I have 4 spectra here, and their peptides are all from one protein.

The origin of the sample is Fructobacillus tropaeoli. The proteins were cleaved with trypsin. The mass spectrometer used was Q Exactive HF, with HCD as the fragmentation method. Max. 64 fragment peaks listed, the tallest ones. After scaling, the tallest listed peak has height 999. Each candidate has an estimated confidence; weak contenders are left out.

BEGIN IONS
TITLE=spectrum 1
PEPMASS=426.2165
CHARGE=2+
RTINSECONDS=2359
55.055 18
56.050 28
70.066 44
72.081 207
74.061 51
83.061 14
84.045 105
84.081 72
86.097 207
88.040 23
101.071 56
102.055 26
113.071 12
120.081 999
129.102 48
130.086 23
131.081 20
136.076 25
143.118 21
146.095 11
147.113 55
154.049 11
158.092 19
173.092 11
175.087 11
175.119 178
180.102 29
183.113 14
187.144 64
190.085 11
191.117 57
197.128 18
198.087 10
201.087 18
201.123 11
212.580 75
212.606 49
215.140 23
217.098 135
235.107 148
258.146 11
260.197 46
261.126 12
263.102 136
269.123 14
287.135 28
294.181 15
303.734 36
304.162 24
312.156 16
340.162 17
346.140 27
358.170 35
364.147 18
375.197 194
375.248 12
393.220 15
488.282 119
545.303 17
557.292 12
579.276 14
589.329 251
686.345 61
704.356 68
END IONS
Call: FDTLAER
Conf.: 0.99
Next best: n/a
Fragment annotation:
74.061: immonium T
84.045: immonium E-18
86.097: immonium L/I
88.040: immonium D
102.055: immonium E
120.081: immonium F
158.092: y1-17
173.092: int AE-28
175.119: y1
187.144: int TL-28
197.128: int TL-18
201.087: int AE
215.140: int TL
235.107: a2
263.102: b2
287.135: y2-17
304.162: y2
346.140: b3-18
358.170: y3-17
364.147: b3
375.197: y3
488.282: y4
589.329: y5
686.345: y6-18
704.356: y6

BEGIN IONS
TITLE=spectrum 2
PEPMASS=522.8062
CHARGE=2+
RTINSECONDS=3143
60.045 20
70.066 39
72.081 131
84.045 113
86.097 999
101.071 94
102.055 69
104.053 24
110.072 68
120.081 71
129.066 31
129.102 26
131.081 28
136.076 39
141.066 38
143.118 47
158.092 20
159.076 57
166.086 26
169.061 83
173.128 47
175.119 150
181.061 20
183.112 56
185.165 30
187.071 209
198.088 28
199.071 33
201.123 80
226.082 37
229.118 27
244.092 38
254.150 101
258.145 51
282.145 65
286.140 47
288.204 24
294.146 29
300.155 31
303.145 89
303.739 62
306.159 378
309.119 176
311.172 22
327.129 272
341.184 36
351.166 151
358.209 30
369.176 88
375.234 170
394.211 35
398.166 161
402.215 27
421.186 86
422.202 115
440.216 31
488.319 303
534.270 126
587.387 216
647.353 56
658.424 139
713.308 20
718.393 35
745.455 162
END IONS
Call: EGLSAVISLR
Conf.: 0.99
Next best: n/a
Fragment annotation:
60.045: immonium S
72.081: immonium V
84.045: immonium E-18
86.097: immonium L/I
102.055: a1
158.092: y1-17
159.076: a2
169.061: b2-18
173.128: int LS-28
175.119: y1
183.112: int LS-18
187.071: b2
201.123: int LS
258.145: int GLS
282.145: b3-18
288.204: y2
300.155: b3
358.209: y3-17
369.176: b4-18
375.234: y3
440.216: b5-18
488.319: y4
587.387: y5
658.424: y6
745.455: y7

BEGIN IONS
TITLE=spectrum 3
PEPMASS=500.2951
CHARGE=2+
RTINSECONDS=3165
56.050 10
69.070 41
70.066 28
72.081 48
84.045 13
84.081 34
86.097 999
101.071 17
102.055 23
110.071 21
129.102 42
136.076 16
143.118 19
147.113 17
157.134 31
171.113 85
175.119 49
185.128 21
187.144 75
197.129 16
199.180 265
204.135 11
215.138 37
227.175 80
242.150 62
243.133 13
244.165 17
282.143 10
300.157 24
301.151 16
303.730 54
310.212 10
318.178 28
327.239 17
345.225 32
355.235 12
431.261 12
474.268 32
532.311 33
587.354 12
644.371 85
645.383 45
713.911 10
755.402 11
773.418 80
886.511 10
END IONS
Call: ILEGLEAVR
Conf.: 0.99
Next best: n/a
Fragment annotation:
72.081: immonium V
84.045: immonium E-18
86.097: immonium L/I
102.055: immonium E
143.118: int GL-28
171.113: int GL
175.119: y1
199.180: a2
215.138: int LE-28
227.175: b2
243.133: int LE
282.143: int LEG-18
300.157: int LEG
345.225: y3
474.268: y4
587.354: y5
644.371: y6
755.402: y7-18
773.418: y7
886.511: y8

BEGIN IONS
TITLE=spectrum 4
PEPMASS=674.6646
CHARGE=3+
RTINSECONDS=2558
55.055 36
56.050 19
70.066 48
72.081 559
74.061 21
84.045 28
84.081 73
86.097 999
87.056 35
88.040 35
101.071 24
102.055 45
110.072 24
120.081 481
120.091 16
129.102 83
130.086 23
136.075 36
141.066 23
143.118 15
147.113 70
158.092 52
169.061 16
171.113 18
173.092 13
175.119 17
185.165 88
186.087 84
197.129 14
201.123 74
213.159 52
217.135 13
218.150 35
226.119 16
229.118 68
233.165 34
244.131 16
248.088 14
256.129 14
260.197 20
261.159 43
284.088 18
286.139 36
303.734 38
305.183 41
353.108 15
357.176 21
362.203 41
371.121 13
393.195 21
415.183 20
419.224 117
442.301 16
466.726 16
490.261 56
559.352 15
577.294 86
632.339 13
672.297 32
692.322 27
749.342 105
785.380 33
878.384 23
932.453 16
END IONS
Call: NADKNELFLVEGDSAGGSAK
Conf.: 0.99
Next best: n/a
Fragment annotation:
72.081: immonium V
74.061: y1^2
84.045: immonium E-18
84.081: immonium K-17
86.097: immonium L/I
87.056: a1
88.040: immonium D
102.055: immonium E
120.081: immonium F
129.102: y1-18
130.086: y1-17
147.113: y1
158.092: a2
169.061: b2-17
173.092: y4-17^2
185.165: int LV-28
186.087: b2
201.123: y2-17
213.159: int LV
218.150: y2
229.118: int VE
233.165: int LF-28
244.131: int DK
261.159: int LF
284.088: b3-17
286.139: int VEG
305.183: y3
357.176: int NEL
362.203: y4
393.195: b7^2
419.224: y5
466.726: b8^2
490.261: y6
577.294: y7
672.297: b6
692.322: y8
749.342: y9
785.380: b7
878.384: y10
932.453: b8

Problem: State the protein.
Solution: DNA topoisomerase 4 subunit B (parE, A0ABN9YJ28).

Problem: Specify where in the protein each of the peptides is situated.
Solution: ILEGLEAVR (14-22), FDTLAER (185-191), EGLSAVISLR (319-328), NADKNELFLVEGDSAGGSAK (420-439).

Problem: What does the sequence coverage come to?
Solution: That is 46 of 705 residues, so 7%.